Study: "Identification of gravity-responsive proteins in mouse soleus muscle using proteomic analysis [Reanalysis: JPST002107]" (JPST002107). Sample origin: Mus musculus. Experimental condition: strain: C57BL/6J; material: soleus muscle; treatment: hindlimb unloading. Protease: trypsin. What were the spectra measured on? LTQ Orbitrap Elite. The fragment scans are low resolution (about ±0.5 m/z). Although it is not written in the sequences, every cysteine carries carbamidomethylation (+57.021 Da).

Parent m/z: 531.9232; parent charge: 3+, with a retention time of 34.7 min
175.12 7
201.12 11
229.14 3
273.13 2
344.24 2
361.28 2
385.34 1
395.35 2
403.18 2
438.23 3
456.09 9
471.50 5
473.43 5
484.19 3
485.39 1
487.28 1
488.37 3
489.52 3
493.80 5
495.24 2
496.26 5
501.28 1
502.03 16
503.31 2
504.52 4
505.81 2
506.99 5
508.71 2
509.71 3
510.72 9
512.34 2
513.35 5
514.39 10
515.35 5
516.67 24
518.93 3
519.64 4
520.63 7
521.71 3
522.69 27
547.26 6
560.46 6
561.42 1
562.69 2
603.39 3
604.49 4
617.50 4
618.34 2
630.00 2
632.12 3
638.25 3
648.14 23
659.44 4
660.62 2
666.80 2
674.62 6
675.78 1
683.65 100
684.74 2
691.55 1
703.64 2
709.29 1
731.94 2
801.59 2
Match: DIASDYKYKDGYR [near certain, 99%]
PTMs: none | Monoisotopic mass: 1592.7471 Da | Precursor mass error: +0.4 ppm | Share of listed intensity explained: 46% | Bonds covered: 7 of 12 | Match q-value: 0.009
Ion assignments: 175.12 -> y1 | 201.12 -> a2 | 229.14 -> b2 | 395.35 -> y3 | 456.09 -> y11 3+ | 484.19 -> b5-H2O | 502.03 -> b5 | 604.49 -> y9 2+ | 638.25 -> y5 | 648.14 -> y10 2+ | 683.65 -> y11 2+